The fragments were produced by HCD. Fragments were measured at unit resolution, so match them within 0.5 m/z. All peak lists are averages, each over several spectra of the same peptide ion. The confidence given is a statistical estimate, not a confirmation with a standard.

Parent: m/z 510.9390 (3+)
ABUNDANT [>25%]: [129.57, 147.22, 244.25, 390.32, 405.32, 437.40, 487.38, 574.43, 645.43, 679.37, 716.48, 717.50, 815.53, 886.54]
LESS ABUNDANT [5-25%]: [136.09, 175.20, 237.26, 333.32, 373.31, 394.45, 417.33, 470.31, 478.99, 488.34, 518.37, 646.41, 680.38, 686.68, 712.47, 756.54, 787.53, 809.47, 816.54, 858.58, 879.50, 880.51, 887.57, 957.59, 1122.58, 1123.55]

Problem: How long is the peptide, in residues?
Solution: Residues: 15.

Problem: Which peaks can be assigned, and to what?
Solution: 175.20 = y1 +R; 333.32 = y3 +SA; 390.32 = y4 +G; 487.38 = y5 +P; 244.25 = y5^2; 574.43 = y6 +S; 957.59 = b9; 373.31 = y4-17; 405.32 = a3; 470.31 = y5-17 or b9-18^2; 645.43 = y7 or b5; 716.48 = y8 or b6; 815.53 = y9 or b7; 886.54 = y10 or b8; 136.09 = immonium Y; 488.34 = y5 M+1

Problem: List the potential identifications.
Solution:
  YLRPDAVAASPGSAR: 99%

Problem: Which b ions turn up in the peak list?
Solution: b9.

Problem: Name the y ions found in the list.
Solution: y1, y3, y4, y5 and y6.

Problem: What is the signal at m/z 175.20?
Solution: The ion y1 gives the peak at m/z 175.20; it corresponds to the last residue (R), charge 1+.